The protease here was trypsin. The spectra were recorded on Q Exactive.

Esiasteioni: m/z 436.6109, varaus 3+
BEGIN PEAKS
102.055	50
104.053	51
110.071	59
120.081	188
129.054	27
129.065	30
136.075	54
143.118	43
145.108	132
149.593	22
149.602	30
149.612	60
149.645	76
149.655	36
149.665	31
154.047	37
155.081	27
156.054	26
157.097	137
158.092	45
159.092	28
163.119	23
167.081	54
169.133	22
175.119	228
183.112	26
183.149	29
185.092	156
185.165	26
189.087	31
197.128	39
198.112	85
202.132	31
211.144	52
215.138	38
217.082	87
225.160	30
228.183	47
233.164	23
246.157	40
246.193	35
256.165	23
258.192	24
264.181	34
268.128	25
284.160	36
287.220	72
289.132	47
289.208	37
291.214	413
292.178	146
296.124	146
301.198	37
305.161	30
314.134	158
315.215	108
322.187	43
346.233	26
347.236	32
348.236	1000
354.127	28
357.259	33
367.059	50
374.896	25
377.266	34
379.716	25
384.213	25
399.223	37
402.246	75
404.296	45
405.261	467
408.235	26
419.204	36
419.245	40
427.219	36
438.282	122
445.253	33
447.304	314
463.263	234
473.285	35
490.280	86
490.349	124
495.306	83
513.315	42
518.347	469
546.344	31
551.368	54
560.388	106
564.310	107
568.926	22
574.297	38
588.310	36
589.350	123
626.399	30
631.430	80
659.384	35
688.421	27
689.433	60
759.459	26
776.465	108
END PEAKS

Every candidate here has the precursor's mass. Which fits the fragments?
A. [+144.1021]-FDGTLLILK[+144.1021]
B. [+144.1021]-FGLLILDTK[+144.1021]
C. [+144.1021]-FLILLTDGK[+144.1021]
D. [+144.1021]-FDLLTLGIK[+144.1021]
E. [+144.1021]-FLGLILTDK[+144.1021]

Chosen: C ([+144.1021]-FLILLTDGK[+144.1021]). Number of matched b and y ions: 3 for A, 2 for B, 8 for C, 3 for D and 3 for E.

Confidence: very strong
Identified fragments: 291.214 = y1, 348.236 = y2, 463.263 = y3, 564.310 = y4, 292.178 = b1, 405.261 = b2, 518.347 = b3, 631.430 = b4, 445.253 = y3-H2O, 659.384 = y5-H2O, 264.181 = a1, 377.266 = a2, 490.349 = a3, 189.087 = TD-CO internal, 197.128 = LT-H2O internal, 215.138 = LT internal, 217.082 = TD internal, 120.081 = imm. F, 145.108 = whole tag